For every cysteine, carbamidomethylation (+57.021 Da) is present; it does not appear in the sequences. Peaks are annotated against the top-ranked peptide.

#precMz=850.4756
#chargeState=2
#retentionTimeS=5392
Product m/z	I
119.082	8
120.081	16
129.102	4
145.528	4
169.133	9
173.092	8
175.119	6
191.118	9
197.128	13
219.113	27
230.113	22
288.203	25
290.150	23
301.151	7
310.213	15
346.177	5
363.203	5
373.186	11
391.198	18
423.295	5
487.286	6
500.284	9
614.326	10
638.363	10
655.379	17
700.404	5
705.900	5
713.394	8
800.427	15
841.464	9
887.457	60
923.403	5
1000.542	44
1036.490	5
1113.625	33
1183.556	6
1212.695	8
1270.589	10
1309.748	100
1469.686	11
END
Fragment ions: 175.119 = y1 +R, 288.203 = y2 +I, 500.284 = y4 +PD, 614.326 = y5 +N, 713.394 = y6 +V, 800.427 = y7 +S, 887.457 = y8 +S, 1000.542 = y9 +I, 1113.625 = y10 +L, 1212.695 = y11 +V, 1309.748 = y12 +P, 655.379 = y12^2, 705.900 = y13^2 +T, 219.113 = b2 +FA, 290.150 = b3 +A, 391.198 = b4 +T, 700.404 = b7 +PVL, 373.186 = b4-18, 191.118 = a2, 363.203 = a4, 841.464 = precursor-18^2, 169.133 = internal PV-28, 173.092 = internal AT, 197.128 = internal PV, 301.151 = internal SVN, 310.213 = internal PVL, 423.295 = internal PVLI, 120.081 = imm F
Proposed peptide: FAATPVLISSVNPDIR, firm
Monoisotopic mass: 1698.9305 Da; Error: +3.6 ppm; Residues the ladder does not order: F1-A2, P13-D14

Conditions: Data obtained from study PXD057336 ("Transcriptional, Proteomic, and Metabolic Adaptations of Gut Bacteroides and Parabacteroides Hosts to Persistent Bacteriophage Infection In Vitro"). Proteolysis: trypsin. These are HCD spectra acquired on Orbitrap Exploris 480.